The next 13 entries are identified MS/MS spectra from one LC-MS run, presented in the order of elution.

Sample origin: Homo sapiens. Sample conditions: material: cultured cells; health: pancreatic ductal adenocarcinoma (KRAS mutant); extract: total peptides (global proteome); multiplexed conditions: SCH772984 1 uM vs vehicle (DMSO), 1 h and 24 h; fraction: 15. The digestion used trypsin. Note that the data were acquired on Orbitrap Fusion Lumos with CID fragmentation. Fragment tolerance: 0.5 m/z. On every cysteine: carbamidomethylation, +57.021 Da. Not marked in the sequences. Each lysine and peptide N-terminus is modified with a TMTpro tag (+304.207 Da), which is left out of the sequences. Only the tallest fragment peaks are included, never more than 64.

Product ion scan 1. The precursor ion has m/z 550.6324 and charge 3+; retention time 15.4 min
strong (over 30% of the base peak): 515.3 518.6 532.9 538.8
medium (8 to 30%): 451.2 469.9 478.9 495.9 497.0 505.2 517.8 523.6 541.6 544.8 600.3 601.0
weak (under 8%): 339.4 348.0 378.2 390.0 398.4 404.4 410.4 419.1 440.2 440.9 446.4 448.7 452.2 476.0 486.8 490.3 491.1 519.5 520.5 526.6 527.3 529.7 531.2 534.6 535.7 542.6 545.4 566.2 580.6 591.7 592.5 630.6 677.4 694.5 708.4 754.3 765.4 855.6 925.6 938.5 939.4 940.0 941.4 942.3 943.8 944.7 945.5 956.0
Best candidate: SSSSTTTNEK
Assignment confidence: good, 90%
Molecular formula: C55[13C]14H118N14[15N]4O27; From protein: AT-rich interactive domain-containing protein 1A (ARID1A, O14497); Species: Homo sapiens
Fragment annotation: y1 (451.2), p-H2O^3+ (544.8), b9^2+ (600.3), b7-H2O^2+ (469.9), b7^2+ (478.9), b5 (754.3), y3 (694.5), y5^2+ (448.7), y1 M+1 (452.2), b3 (566.2)

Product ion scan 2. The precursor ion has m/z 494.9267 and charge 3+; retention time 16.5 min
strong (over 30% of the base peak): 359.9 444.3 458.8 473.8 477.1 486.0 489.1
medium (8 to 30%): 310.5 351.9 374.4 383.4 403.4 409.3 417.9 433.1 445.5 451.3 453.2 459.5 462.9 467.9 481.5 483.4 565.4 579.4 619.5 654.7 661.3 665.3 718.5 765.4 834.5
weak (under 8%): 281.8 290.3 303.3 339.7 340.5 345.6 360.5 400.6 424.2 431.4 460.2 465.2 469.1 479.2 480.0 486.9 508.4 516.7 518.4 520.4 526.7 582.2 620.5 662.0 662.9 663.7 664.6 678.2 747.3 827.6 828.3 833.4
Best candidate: SQVVSCSQQR
Assignment confidence: firm, 99%
Molecular formula: C53[13C]7H104N18[15N]2O21S; From protein: Zinc finger protein 239 (ZNF239, Q16600); Species: Homo sapiens
Fragment annotation: p-H2O^3+ (489.1), b4^2+ (359.9), b3 (619.5), y6 (765.4), b5^2+ (403.4), b6^2+ (483.4), y7^2+ (433.1), b4 (718.5), y6^2+ (383.4), y4 (518.4), b2 (520.4), y5^2+ (339.7), y2 (303.3), y3 (431.4), b3 M+1 (620.5)

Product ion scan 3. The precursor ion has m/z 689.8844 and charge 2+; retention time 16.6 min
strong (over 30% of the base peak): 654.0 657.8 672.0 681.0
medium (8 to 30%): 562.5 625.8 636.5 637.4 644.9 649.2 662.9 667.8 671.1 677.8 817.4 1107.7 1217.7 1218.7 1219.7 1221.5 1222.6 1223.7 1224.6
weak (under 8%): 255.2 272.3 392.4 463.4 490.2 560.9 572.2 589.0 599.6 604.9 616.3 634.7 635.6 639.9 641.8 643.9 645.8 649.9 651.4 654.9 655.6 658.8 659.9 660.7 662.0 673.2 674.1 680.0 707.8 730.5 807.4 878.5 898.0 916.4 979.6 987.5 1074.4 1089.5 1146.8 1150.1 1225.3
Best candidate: SAVSGTATQPR
Assignment confidence: firm, 99%
Molecular formula: C51[13C]7H100N16[15N]2O20; From protein: Lysine-specific demethylase 4D (KDM4D, Q6B0I6); Species: Homo sapiens
Fragment annotation: p-H2O^2+ (681.0), b3 (562.5), b4 (649.2), y8 (817.4), b9 (1107.7), y10 (987.5), b8 (979.6), b7 (878.5), b1 (392.4), b2 (463.4), y9 (916.4), y2-NH3 (255.2), y7 (730.5), b6 (807.4), b9-H2O (1089.5), y2 (272.3)

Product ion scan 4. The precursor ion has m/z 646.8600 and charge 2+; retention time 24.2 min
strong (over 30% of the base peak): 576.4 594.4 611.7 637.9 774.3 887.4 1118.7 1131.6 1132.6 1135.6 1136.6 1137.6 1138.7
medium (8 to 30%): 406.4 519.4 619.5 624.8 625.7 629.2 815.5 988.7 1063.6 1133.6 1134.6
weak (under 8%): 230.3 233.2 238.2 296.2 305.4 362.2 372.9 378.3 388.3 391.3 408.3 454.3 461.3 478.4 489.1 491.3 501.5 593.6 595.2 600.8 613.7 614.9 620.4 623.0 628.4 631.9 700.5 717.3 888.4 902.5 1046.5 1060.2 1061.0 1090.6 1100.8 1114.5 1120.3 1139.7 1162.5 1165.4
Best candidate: TLGAPASSER
Assignment confidence: firm, 99%
Molecular formula: C48[13C]7H94N14[15N]2O19; From protein: RNA polymerase II subunit A C-terminal domain phosphatase (CTDP1, Q9Y5B0); Species: Homo sapiens
Fragment annotation: p-H2O^2+ (637.9), y9 (887.4), y8 (774.3), b9 (1118.7), b3 (576.4), b1 (406.4), a4 (619.5), b2 (519.4), b6 (815.5), b2-H2O (501.5), b9-H2O (1100.8), b7 (902.5), y4-NH3 (461.3), y6-H2O (628.4), y9 M+1 (888.4), y4 (478.4), a9 (1090.6), a1 (378.3), a2 (491.3), y3 (391.3)

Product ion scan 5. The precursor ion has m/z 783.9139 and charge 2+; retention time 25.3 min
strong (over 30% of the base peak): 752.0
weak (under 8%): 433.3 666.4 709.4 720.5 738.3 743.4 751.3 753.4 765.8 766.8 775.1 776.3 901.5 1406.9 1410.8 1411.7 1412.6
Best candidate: QQQLVSGM[Oxidation]AER
Assignment confidence: good, 90%
Molecular formula: C58[13C]7H112N18[15N]2O22S; From protein: Formin-binding protein 4 (FNBP4, Q8N3X1); Species: Homo sapiens
Fragment annotation: p-H2O^2+ (775.1), b5 (901.5), b1 (433.3)

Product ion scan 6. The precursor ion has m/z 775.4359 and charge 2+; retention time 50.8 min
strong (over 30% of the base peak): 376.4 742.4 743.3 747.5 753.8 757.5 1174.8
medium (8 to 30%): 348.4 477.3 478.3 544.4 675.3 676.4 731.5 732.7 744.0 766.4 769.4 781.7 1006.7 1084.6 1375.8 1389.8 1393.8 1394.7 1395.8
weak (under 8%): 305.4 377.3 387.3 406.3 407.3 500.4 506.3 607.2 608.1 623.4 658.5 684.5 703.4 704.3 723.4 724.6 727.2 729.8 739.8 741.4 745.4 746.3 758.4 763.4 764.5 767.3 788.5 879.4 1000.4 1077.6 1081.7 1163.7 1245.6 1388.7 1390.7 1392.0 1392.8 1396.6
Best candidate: APAPQPPSLPDR
Assignment confidence: firm, 99%
Molecular formula: C63[13C]7H113N17[15N]2O20; From protein: Synaptopodin (SYNPO, Q8N3V7); Species: Homo sapiens
Fragment annotation: y11 (1174.8), b1 (376.4), y9 (1006.7), b3 (544.4), p-H2O^2+ (766.4), y7 (781.7), b5 (769.4), b11 (1375.8), a1 (348.4), b9 (1163.7), y7-NH3 (764.5), b4-H2O (623.4), b1 M+1 (377.3), y7-H2O (763.4), y6 (684.5), y3 (387.3), y4 (500.4), y10 (1077.6)

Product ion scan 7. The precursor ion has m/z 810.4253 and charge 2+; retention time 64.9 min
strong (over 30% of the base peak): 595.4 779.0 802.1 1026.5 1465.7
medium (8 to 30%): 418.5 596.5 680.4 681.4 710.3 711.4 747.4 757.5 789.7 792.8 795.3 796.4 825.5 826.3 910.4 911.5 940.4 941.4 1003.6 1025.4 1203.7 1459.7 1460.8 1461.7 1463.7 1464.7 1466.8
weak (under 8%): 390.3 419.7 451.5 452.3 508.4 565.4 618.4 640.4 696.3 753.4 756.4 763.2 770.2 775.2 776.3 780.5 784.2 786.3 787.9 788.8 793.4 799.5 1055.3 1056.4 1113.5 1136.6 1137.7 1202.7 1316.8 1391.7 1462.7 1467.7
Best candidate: LFDDDDSGK
Assignment confidence: firm, 99%
Molecular formula: C58[13C]14H112N12[15N]4O25; From protein: Centrin-3 (CETN3, O15182); Species: Homo sapiens
Fragment annotation: y3 (595.4), b3 (680.4), y4 (710.3), b1 (418.5), b4 (795.3), y3 M+1 (596.5), y6 (940.4), b6 (1025.4), b5 (910.4), y5 (825.5), b2 (565.4), y2 (508.4), y8 (1202.7), y1 (451.5), y7 (1055.3), a1 (390.3), b1 M+1 (419.7)

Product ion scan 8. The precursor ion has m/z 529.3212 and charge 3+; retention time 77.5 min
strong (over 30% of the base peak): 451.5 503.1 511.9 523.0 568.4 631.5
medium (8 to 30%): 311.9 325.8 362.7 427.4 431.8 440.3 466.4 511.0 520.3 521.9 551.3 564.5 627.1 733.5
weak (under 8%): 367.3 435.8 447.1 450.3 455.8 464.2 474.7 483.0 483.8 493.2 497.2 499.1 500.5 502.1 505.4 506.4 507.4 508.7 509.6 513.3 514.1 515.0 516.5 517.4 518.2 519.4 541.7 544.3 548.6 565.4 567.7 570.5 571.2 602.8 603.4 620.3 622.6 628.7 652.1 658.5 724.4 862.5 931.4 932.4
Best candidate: TTIIECLK
Assignment confidence: firm, 99%
Molecular formula: C58[13C]14H126N12[15N]4O20S; From protein: DNA repair protein RAD50 (RAD50, Q92878); Species: Homo sapiens
Fragment annotation: y1 (451.5), b7^2+ (568.4), b6^2+ (511.9), p-H2O^3+ (523.0), b6-H2O^2+ (503.1), y4^2+ (427.4), y2 (564.5), y3^2+ (362.7), b5^2+ (431.8), b4 (733.5), y3 (724.4), b5 (862.5), b4^2+ (367.3), y5^2+ (483.8), b3 (620.3), b2 (507.4), y2 M+1 (565.4)

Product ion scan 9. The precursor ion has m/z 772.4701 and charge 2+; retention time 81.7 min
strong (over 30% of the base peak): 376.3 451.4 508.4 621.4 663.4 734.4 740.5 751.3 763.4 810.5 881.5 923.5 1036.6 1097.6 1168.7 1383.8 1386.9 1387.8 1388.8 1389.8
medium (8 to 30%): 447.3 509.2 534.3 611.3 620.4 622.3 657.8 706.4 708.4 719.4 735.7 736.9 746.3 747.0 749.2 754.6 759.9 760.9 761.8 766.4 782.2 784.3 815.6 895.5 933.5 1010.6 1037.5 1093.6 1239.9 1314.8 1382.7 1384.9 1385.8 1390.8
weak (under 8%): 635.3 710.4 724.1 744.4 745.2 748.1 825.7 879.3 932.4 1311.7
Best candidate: AASEFILGK
Assignment confidence: firm, 99%
Molecular formula: C59[13C]14H120N12[15N]4O19; From protein: Protein mono-ADP-ribosyltransferase PARP9 (PARP9, Q8IXQ6); Species: Homo sapiens
Fragment annotation: b6 (923.5), y2 (508.4), b7 (1036.6), y3 (621.4), p-H2O^2+ (763.4), b5 (810.5), y4 (734.4), b4 (663.4), y5 (881.5), y7 (1097.6), b1 (376.3), y8 (1168.7), y1 (451.4), b8 (1093.6), b2 (447.3), y3 M+1 (622.3), y6 (1010.6), b7 M+1 (1037.5), b3 (534.3), a4 (635.3)

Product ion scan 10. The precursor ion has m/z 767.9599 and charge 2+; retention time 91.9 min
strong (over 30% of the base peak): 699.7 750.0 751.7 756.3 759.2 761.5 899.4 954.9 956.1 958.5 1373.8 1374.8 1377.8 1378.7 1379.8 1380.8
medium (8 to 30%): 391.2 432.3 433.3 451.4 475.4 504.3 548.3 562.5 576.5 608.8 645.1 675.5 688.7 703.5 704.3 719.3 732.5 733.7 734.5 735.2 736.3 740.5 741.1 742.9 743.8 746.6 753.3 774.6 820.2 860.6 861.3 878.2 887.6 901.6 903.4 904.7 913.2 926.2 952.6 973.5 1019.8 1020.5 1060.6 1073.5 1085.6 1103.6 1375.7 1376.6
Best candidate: GLSLVLSEGSLR
Assignment confidence: firm, 99%
Molecular formula: C61[13C]7H120N16[15N]2O21; From protein: Integrator complex subunit 1 (INTS1, Q8N201); Species: Homo sapiens
Fragment annotation: p-H2O^2+ (759.2), y7 (761.5), b4 (675.5), b5 (774.6), y10 (1060.6), y4 (432.3), b8 (1103.6), b6 (887.6), a5 (746.6), b8-H2O (1085.6), b3 (562.5), y9 (973.5), y8 (860.6), b2 (475.4)

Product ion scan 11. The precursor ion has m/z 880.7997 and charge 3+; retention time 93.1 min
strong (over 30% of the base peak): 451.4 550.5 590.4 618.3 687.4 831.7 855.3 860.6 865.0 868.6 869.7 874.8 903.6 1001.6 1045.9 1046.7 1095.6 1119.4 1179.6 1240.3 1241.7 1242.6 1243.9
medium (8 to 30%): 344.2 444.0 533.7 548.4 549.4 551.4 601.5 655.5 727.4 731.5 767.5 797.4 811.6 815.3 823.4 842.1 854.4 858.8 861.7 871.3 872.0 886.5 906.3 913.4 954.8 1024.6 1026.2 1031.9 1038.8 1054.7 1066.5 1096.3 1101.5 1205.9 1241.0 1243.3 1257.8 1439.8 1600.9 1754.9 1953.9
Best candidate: VEGPSEYIMETVDAQHVK
Assignment confidence: firm, 99%
Molecular formula: C104[13C]14H188N24[15N]4O37S; From protein: SH2B adapter protein 1 (SH2B1, Q9NRF2); Species: Homo sapiens
Fragment annotation: b17^2+ (1095.6), y1 (451.4), y3 or b4 (687.4), y2 (550.5), b16^2+ (1045.9), y5-H2O (868.6), p-H2O^3+ (874.8), b3 (590.4), b8 (1179.6), y6 (1001.6), b6 (903.6), y17^2+ (1119.4), b12-H2O^2+ (811.6), y3^2+ or b4^2+ (344.2), y4 (815.3), y8^2+ (601.5), b14^2+ (913.4), b7 (1066.5), y16^2+ (1054.7), y2 M+1 (551.4), y5 (886.5), b10 (1439.8), b15 or y14 (1953.9), y4-H2O (797.4), y10^2+ (731.5), y15^2+ (1026.2), y5^2+ (444.0), b13 (1754.9)

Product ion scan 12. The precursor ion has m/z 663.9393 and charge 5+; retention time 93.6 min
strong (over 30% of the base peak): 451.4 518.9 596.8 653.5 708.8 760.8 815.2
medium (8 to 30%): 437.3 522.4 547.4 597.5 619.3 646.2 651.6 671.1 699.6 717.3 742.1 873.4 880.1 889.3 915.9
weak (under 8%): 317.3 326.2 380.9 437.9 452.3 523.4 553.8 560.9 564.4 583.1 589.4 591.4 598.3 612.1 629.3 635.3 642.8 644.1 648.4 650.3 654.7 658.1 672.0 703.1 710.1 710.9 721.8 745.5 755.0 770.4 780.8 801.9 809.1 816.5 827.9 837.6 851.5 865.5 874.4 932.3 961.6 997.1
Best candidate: SPDVGLYGVIPECGETYHSDLAEAK
Assignment confidence: good, 90%
Molecular formula: C134[13C]14H229N31[15N]4O48S; From protein: Ras GTPase-activating-like protein IQGAP1 (IQGAP1, P46940); Species: Homo sapiens
Fragment annotation: y18^3+ (760.8), y19^3+ (815.2), b10^2+ (653.5), y1 (451.4), b9^2+ (596.8), y16^3+ (708.8), b6^2+ (437.3), b8^2+ (547.4), y17^3+ (742.1), y2 (522.4), y15^3+ (671.1), y3 (651.6), b6 (873.4), y1 M+1 (452.3), b6 M+1 (874.4), y2 M+1 (523.4)

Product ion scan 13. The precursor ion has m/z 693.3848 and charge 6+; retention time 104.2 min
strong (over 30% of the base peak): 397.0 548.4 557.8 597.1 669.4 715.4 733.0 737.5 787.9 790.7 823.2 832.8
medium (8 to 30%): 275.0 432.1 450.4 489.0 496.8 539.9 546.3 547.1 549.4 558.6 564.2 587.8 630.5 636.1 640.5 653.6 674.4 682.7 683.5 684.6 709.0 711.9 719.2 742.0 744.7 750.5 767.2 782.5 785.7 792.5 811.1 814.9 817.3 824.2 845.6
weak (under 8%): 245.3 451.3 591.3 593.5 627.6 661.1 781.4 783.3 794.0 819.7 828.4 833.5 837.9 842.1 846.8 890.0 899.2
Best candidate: KYTLPPGVDPTQVSSSLSPEGTLTVEAPM[Oxidation]PK
Assignment confidence: firm, 99%
Molecular formula: C167[13C]21H307N37[15N]6O58S; From protein: Heat shock protein beta-1 (HSPB1, P04792); Species: Homo sapiens
Fragment annotation: y8^2+ (597.1), y4^2+ (397.0), b8^2+ (733.0), b9^2+ (790.7), y2 (548.4), b4^2+ (557.8), b1 (737.5), y9^2+ (653.6), y4 (792.5), y13^2+ or y5-H2O (845.6), y7^2+ (546.3), y6^2+ (496.8), y2^2+ (275.0), b7^2+ (683.5), y2 M+1 (549.4)